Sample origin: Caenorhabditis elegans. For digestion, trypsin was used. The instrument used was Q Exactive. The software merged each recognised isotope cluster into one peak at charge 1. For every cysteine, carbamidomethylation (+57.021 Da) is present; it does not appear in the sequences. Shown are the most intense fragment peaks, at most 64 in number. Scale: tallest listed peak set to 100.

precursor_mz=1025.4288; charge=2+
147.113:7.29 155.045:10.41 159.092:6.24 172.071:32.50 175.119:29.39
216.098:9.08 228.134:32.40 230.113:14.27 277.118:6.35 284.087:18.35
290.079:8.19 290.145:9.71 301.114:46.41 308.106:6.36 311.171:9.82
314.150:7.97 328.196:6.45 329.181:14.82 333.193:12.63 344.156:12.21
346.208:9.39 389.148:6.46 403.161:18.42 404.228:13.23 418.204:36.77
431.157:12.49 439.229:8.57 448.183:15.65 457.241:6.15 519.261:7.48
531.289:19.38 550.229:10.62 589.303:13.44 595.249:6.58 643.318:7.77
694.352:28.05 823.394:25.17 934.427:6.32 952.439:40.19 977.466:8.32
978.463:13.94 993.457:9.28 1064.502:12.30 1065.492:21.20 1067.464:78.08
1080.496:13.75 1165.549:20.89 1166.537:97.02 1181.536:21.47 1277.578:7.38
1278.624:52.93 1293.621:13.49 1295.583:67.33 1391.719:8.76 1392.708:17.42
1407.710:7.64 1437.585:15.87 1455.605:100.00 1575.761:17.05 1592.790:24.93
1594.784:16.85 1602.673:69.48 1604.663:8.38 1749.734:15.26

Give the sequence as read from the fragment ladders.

The 2+ precursor at m/z 1025.4288 corresponds to a neutral mass of 2048.843 Da.

y series, C-terminal end first, starting from the mass of water plus a proton (19.018):
y1 175.119: +156.101 = R
y2 290.145: +115.026 = D
y3 418.204: +128.059 = Q
y4 531.289: +113.085 = L/I
y5 694.352: +163.063 = Y
y6 823.394: +129.042 = E
y7 952.439: +129.045 = E
y8 1067.464: +115.025 = D
y9 1166.537: +99.073 = V
y10 1295.583: +129.046 = E
y11 1455.605: +160.022 = C(+57.02)
y12 1602.673: +147.068 = F
y13 1749.734: +147.061 = F
The whole peptide (MH+) lies 300.12 above the last y ion, matching a gap that may be H + Y, or N + W (this step gives no order)

Beginning at a proton (1.007), read the b ions from the N-terminus:
b2 172.071: +171.064 = a gap that may be G + N (this step gives no order)
b3 301.114: +129.043 = E
b4 448.183: +147.069 = F
b5 595.249: +147.066 = F

Together the steps give [171.064 Da]EFFCEVDEEYLQDR, with each open stretch written as its mass. Mass does not tell L from I, so L stands for either.

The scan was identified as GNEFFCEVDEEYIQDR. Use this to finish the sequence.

171.064 = GN (calculated 171.064)
Its calculated mass is 2048.842 Da, and the precursor gives 2048.843.

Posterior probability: 99%
Ions assigned:
m/z 175.12: y1
m/z 290.15: y2
m/z 418.20: y3
m/z 531.29: y4
m/z 694.35: y5
m/z 823.39: y6
m/z 952.44: y7
m/z 1067.46: y8
m/z 1166.54: y9
m/z 1295.58: y10
m/z 1455.61: y11
m/z 1602.67: y12
m/z 1749.73: y13
m/z 172.07: b2
m/z 301.11: b3
m/z 448.18: b4
m/z 595.25: b5
m/z 934.43: y7-H2O
m/z 1437.59: y11-H2O
m/z 155.05: b2-NH3
m/z 284.09: b3-NH3
m/z 431.16: b4-NH3
m/z 277.12: internal EF
m/z 290.08: internal CE
m/z 308.11: internal FC
m/z 389.15: internal CEV